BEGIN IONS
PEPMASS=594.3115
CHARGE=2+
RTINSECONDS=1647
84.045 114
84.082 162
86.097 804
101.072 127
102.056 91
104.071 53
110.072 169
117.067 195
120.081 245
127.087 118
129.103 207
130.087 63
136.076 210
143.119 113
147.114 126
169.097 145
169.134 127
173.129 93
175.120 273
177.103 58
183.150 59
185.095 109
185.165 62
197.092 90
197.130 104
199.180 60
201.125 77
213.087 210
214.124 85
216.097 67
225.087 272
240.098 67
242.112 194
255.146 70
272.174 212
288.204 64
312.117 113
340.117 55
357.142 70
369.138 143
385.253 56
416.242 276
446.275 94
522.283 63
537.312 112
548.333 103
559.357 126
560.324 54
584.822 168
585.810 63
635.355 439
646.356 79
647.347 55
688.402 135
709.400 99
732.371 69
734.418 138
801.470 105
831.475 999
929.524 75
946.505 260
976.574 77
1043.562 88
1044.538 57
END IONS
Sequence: (+57.02)-SPDPVSYIPR (80%)
Assigned peaks:
y7: 831.475
L/I immonium: 86.097
y5: 635.355
y7²⁺: 416.242
y1: 175.120
y8: 946.505
y2: 272.174
Y immonium: 136.076
internal PD: 213.087
a1: 117.067
b2: 242.112
y6: 734.418
internal PV-CO: 169.134
internal PV: 197.130
y9: 1043.562
b3: 357.142
y2-NH3: 255.146
y9²⁺: 522.283
y3: 385.253

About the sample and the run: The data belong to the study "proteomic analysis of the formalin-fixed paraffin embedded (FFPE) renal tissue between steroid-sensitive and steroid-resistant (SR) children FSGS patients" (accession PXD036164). Species: Homo sapiens. Sample conditions: material: kidney biopsy, formalin-fixed paraffin-embedded; clinical group: focal segmental glomerulosclerosis (children). For digestion, trypsin was used. Spectra from Q Exactive HF, fragmentation method HCD.